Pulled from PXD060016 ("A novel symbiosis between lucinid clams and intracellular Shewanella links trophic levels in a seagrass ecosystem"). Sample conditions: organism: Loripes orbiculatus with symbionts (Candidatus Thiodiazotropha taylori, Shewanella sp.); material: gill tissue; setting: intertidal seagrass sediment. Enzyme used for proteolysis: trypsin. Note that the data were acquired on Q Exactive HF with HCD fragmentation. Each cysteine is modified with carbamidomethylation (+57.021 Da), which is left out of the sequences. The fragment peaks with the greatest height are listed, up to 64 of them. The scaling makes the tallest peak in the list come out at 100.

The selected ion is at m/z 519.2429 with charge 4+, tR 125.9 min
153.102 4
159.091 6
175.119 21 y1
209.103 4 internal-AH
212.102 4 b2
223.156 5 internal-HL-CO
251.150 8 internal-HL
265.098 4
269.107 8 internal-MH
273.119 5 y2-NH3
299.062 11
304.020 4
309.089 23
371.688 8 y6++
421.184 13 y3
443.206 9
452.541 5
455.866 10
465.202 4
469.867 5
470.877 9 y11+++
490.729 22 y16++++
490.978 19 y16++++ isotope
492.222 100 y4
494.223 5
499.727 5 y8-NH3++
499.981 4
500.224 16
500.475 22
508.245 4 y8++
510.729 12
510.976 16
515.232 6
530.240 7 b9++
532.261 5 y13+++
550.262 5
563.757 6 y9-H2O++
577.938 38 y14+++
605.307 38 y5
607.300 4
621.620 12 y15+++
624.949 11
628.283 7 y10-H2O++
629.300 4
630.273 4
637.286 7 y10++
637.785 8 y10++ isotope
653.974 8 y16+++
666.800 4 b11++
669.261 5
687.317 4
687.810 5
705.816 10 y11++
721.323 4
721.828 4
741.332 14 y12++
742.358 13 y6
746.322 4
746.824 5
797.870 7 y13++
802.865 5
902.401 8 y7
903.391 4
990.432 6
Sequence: NPMHLAHEELCHIAMDR
Conf.: secure
Close rivals: none in contention
Elemental formula: C86H136N28O26S3
Calculated monoisotopic mass: 2072.9343 Da
Bond coverage: 14 of 16
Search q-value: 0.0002
Stretches of unproven order: M15-D16